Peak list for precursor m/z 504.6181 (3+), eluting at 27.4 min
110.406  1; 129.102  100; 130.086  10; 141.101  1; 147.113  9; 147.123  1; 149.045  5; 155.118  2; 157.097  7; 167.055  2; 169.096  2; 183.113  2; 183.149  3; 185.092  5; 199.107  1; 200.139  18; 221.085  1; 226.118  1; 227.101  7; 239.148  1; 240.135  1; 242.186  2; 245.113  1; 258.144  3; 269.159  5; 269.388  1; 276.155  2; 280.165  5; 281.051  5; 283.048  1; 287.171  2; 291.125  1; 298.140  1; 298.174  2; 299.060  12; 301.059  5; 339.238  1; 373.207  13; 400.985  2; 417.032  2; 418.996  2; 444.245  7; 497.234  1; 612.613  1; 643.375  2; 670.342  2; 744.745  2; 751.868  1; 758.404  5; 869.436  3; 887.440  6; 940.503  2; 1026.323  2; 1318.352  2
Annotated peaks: y1 +K = 147.11; y2 +E = 276.16; y3 +P = 373.21; y4 +A = 444.25; y6 +AK = 643.38; y7 +D = 758.40; y8 +E = 887.44; b2 +AK = 200.14; b3 +S = 287.17; b9 = 940.50; y1-18 = 129.10; y1-17 = 130.09; y2-18 = 258.14; y8-18 = 869.44; b2-17 = 183.11; b3-18 = 269.16; internal-SPL-18 = 280.17; internal-APE = 298.14; internal-SPL = 298.17; internal-PLK = 339.24
Potential peptides: {"AKSPLKEDAKAPEK": "99%"}
Modifications: none | Chemical formula: C66H114N18O22 | Calculated mass: 1510.8355 Da | Error: -2.0 ppm | Explained intensity: 69% | Backbone bonds with an ion: 10 of 13

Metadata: The sample was taken from Homo sapiens. Proteins were subjected to digestion with trypsin. The spectra were recorded with HCD fragmentation.